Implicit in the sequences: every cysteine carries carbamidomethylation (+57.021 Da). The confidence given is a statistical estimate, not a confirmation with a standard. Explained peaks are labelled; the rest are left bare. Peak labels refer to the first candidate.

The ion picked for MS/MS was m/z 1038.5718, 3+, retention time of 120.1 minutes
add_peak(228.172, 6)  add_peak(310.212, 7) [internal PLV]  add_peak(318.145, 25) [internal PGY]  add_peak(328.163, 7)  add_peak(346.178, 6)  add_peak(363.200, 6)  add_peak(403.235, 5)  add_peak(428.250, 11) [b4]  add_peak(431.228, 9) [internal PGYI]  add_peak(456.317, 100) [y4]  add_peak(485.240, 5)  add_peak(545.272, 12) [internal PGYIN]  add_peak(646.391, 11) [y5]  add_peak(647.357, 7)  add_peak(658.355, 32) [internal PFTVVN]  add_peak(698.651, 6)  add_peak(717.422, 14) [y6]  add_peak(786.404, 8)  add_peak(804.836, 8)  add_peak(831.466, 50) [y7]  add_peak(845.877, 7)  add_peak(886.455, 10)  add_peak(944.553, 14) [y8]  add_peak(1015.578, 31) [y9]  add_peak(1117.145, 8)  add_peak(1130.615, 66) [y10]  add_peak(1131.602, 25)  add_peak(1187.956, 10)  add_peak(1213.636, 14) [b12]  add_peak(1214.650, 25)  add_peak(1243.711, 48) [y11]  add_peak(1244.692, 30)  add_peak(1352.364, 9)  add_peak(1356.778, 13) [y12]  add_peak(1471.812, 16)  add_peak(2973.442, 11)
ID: EGKLPFTVVNGAPGYINLLDALNAW[Trp->Kynurenin]PLVK
Conf.: toss-up
Precursor neutral mass: 3112.694 Da

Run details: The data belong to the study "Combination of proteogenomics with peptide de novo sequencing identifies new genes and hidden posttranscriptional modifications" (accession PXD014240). The sample material stems from Sordaria macrospora. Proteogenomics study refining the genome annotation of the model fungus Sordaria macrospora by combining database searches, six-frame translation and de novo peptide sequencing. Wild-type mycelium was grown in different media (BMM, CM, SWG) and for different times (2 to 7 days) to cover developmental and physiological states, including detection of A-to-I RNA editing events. Sample details: strain: R19027 (wild type); genotype: wild type; genome: PRJNA391581; material: mycelium; time: 7 days; medium: BMM liquid medium; method: trypsin digestion, pH 8. The protease here was trypsin.